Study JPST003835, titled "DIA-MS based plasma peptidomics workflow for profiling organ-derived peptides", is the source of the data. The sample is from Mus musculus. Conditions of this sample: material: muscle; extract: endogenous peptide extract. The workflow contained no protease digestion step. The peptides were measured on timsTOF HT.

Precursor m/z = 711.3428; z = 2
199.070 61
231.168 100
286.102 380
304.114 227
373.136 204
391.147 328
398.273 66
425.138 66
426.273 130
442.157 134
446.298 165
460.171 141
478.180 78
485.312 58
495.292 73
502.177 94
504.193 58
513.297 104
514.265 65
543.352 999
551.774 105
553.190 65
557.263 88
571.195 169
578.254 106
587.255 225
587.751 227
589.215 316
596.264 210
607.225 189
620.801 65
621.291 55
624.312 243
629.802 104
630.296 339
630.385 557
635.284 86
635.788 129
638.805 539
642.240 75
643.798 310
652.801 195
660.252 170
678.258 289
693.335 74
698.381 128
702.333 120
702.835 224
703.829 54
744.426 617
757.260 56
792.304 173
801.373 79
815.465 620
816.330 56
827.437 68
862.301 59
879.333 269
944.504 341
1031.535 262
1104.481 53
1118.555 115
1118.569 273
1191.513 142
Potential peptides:
- SSESSEANSPKSIV | firm, 99%
Mods: none; Backbone bonds with an ion: 12 of 13; Taxon: Mus musculus; Measured neutral mass: 1420.671 Da; Residues the ladder does not order: none
Interpreted peaks:
y2: 231.168
b3-H2O: 286.102
b3: 304.114
b4-H2O: 373.136
b4: 391.147
internal PKSI: 426.273
y4: 446.298
b5-H2O: 460.171
b5: 478.180
y5: 543.352
b12-H2O++: 587.255
b12-NH3++: 587.751
b6-H2O: 589.215
b12++: 596.264
b6: 607.225
y12++: 624.312
y6: 630.385
b13-H2O++: 643.798
b13++: 652.801
b7-H2O: 660.252
b7: 678.258
precursor-H2O++: 702.333
precursor-NH3++: 702.835
y7: 744.426
b8: 792.304
y8: 815.465
b9-NH3: 862.301
b9: 879.333
y9: 944.504
y10: 1031.535
b11: 1104.481
y11: 1118.569
b12: 1191.513